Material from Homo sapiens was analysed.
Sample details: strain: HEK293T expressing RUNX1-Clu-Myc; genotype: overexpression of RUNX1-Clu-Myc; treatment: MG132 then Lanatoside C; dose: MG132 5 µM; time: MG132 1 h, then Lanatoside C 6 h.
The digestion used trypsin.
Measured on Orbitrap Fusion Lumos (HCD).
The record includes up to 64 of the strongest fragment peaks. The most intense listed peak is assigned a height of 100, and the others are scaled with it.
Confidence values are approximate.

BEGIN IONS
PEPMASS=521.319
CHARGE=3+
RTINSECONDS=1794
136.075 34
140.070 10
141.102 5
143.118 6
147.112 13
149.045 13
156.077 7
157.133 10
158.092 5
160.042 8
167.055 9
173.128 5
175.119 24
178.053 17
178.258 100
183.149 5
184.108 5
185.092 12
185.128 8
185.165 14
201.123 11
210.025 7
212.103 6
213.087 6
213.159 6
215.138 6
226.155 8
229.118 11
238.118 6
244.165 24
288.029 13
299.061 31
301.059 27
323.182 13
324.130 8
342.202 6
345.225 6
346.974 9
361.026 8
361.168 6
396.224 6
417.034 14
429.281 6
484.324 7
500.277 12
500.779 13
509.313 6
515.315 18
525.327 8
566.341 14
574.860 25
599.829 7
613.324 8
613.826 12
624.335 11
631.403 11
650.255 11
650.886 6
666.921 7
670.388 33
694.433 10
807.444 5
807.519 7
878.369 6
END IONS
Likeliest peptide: QTALVELLKHK(cam)PK
Confidence: 0.70
Lower-ranked matches: none
Measured neutral mass: 1560.935 Da
Assignments:
147.112 y1
212.103 b2-H2O
213.087 b2-NH3
226.155 y2-H2O
244.165 y2
342.202 internal-LVE
396.224 b4-H2O
429.281 y3
515.315 parent-H2O+++
525.327 y8++
566.341 y4
574.860 y9++
624.335 b6-H2O
631.403 y10++
650.886 b11-H2O++
666.921 y11++
694.433 y5
807.519 y6